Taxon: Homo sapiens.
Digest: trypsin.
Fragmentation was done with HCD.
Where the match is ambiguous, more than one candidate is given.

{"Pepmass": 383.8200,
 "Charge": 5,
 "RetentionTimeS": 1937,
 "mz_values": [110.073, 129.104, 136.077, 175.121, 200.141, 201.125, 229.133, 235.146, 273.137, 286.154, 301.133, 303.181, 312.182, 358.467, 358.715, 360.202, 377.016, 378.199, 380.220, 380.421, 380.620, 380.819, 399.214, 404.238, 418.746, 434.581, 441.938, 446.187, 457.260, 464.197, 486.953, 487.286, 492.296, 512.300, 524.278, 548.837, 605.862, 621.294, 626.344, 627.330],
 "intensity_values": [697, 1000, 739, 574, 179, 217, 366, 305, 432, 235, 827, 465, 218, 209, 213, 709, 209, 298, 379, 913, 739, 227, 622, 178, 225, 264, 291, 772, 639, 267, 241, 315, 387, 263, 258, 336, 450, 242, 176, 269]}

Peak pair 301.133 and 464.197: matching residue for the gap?
The gap amounts to 163.064; the matching residue is tyrosine (Y) at residue mass 163.063.

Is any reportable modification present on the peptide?
None.

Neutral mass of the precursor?
The value is 1914.064 Da, the product of (m/z − 1.00728) and 5.

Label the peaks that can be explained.
175.121 -> y1 +R; 303.181 -> y2 +Q; 360.202 -> y3 +G; 457.260 -> y4 +P; 229.133 -> y4^2; 492.296 -> y8^2; 548.837 -> y9^2 +I; 605.862 -> y10^2 +N; 441.938 -> y11^3 +L; 301.133 -> b2 +HY; 464.197 -> b3 +Y; 486.953 -> b11^3; 286.154 -> y2-NH3; 446.187 -> b3-H2O; 273.137 -> a2; 380.220 -> p-H2O^5; 380.421 -> p-NH3^5; 110.073 -> imm. H; 136.077 -> imm. Y; 380.620 -> p-NH3^5 isotope; 380.819 -> p-NH3^5 2nd isotope; 487.286 -> b11^3 isotope

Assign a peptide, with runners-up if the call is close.
HYYKLNIIRKEPGQR - 99%

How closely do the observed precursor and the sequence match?
Calculated m/z: 383.8190; error: +2.5 ppm.

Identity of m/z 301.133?
The m/z 301.133 peak is b2, meaning the first 2 residues (HY), charge 1+.

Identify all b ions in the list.
b2, b3 and b11.

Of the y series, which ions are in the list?
y1, y2, y3, y4, y8, y9, y10 and y11.